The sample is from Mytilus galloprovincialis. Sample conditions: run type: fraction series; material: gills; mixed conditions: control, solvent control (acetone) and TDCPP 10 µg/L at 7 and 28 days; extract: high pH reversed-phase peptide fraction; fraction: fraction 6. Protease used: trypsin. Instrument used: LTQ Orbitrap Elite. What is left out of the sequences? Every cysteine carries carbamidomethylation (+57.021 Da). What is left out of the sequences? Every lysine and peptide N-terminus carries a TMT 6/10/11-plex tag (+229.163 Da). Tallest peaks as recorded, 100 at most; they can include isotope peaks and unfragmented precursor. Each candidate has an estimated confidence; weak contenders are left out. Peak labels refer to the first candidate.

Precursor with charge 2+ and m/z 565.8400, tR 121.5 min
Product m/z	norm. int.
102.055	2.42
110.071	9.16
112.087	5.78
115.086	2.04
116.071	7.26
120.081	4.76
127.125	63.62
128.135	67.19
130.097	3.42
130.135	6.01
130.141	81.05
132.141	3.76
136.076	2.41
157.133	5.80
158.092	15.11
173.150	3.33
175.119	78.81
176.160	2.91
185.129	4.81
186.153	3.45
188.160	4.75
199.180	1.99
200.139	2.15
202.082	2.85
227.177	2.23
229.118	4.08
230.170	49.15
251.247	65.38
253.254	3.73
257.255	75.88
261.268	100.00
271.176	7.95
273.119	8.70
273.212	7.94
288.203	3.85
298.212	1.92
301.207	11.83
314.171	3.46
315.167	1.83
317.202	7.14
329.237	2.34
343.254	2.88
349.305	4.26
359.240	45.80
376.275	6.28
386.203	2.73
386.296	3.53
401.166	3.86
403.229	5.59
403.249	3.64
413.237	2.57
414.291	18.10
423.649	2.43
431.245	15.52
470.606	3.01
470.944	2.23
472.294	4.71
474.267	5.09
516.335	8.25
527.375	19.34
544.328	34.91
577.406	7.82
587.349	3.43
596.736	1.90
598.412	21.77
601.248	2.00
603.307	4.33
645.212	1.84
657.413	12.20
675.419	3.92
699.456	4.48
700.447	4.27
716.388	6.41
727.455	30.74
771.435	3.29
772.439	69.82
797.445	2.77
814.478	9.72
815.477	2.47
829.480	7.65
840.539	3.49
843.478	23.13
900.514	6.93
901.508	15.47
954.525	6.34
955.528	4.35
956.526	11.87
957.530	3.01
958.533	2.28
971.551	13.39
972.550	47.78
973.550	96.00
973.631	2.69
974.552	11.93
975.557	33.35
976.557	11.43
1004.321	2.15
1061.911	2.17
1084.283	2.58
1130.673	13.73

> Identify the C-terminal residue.
R (arginine).

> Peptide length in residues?
8 amino acid residues.

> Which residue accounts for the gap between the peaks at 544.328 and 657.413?
They sit 113.085 apart, and that matches leucine or isoleucine (L/I) (residue mass 113.084).

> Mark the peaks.
175.119 y1 | 288.203 y2 | 359.240 y3 | 474.267 y4 | 587.349 y5 | 814.478 y7 | 317.202 b1 | 431.245 b2 | 544.328 b3 | 657.413 b4 | 772.439 b5 | 843.478 b6 | 158.092 y1-NH3 | 271.176 y2-NH3 | 797.445 y7-NH3 | 413.237 b2-H2O | 403.249 a2 | 516.335 a3 | 815.477 a6 | 1130.673 precursor | 112.087 imm. R-NH3 | 230.170 intact tag | 127.125 reporter | 128.135 reporter | 130.135 reporter | 130.141 reporter

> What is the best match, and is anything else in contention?
#1 SNLLDAIR, 0.99